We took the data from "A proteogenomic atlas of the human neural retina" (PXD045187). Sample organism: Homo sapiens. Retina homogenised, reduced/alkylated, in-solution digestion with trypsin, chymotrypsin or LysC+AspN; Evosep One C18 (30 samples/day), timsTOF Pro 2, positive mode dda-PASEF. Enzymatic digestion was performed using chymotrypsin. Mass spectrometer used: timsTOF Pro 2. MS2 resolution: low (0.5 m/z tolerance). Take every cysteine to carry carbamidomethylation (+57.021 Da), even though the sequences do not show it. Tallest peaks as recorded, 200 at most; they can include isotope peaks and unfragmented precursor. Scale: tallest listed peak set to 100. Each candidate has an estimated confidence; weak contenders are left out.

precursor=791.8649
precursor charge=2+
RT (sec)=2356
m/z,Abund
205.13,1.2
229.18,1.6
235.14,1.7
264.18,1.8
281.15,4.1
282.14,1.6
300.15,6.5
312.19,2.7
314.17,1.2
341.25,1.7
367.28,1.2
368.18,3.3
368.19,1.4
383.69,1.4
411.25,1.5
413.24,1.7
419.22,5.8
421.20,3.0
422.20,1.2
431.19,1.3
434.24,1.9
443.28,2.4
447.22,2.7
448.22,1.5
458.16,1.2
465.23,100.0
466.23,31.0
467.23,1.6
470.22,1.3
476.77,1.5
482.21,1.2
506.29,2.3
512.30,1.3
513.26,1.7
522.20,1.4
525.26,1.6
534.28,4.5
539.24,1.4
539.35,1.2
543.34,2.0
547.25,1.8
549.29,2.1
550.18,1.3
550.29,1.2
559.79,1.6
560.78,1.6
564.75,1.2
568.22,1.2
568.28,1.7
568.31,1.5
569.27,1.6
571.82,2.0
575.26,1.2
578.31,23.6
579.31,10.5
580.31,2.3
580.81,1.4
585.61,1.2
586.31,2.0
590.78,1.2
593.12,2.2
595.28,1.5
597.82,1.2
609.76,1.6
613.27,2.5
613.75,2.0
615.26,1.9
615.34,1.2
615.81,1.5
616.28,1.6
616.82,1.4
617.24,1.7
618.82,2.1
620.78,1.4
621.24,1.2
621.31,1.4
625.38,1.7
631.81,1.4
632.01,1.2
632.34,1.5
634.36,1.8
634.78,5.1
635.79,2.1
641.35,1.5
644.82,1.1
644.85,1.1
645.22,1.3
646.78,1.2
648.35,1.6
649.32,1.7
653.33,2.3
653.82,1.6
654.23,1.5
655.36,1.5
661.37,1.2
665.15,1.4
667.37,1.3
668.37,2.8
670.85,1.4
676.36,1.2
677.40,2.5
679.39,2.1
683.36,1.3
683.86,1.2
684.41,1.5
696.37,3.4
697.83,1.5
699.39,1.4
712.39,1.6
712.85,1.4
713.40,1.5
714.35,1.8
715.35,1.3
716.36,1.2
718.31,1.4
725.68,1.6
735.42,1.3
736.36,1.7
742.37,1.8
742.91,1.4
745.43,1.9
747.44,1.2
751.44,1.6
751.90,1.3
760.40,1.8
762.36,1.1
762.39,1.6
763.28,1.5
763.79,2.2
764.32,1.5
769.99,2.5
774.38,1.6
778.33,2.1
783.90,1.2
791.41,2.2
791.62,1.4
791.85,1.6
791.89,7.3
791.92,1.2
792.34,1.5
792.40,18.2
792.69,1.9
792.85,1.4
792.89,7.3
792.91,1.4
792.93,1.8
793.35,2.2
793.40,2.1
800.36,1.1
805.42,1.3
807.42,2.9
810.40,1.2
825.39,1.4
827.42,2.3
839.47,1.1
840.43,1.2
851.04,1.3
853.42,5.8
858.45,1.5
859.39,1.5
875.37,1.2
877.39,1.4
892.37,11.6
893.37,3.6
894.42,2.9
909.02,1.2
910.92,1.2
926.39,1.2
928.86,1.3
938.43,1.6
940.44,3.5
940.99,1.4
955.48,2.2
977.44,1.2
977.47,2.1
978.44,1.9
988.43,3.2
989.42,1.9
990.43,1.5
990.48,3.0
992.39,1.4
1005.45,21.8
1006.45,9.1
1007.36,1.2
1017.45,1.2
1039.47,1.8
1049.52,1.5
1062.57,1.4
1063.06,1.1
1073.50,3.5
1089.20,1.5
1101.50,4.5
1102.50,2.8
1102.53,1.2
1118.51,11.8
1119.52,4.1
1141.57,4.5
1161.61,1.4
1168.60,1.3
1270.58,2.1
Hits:
#1 YQEIDENILPSDF (99%)
Molecular formula: C71H103N15O26
Intensity explained: 44%
Bonds covered: 8 of 12
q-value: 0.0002
Taxon: Homo sapiens
Measured neutral mass: 1581.715 Da
Stretches of unproven order: Y1-E3, D5-E6, D12-F13
Explained peaks:
- 281.15: y2
- 368.18: y3
- 421.20: b3
- 447.22: y4-H2O
- 465.23: y4
- 466.23: y4 13C
- 506.29: a4
- 534.28: b4
- 578.31: y5
- 579.31: y5 13C
- 778.33: b6
- 892.37: b7
- 893.37: b7 13C
- 977.47: a8
- 988.43: b8-NH3
- 989.42: b8-NH3 13C
- 1005.45: b8
- 1006.45: b8 13C
- 1101.50: b9-NH3
- 1102.50: b9-NH3 13C
- 1118.51: b9
- 1119.52: b9 13C